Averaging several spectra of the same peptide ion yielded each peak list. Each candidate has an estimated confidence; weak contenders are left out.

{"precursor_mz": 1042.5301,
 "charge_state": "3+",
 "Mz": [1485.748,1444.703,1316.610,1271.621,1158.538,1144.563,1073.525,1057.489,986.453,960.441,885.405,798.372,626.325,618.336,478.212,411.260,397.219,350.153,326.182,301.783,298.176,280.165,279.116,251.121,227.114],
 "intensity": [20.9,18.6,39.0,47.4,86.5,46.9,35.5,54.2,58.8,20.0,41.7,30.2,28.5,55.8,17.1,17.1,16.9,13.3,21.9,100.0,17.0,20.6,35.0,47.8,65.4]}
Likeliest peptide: FMAQMLTHIAGDKPVTILTATSGDTGAAVAH
Estimated confidence: high
Formula: C136H221N37O43S2
Monoisotopic mass: 3124.5685 Da
Matched intensity: 84%
Bonds covered: 19 of 30
Protein: Threonine synthase (thrC, P00934)
Position in protein: 113-143
Order not shown by the fragments: F1-M2, M5-H8, G11-D12, P14-V15, T16-I17, G23-D24, T25-A27, A30-H31
Peak annotations:
y2: 227.114
y3: 326.182
y4: 397.219
y7: 626.325
y9: 798.372
y10: 885.405
y11: 986.453
y12: 1057.489
y13: 1158.538
y14: 1271.621
y16: 1485.748
b2: 279.116
b3: 350.153
b4: 478.212
b8: 960.441
b9: 1073.525
b10: 1144.563
b12: 1316.610
b13: 1444.703
a2: 251.121
internal PVT-H2O: 280.165
internal PVT: 298.176
internal PVTI: 411.260

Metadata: The sample originates from Escherichia coli. Fragmentation used: HCD.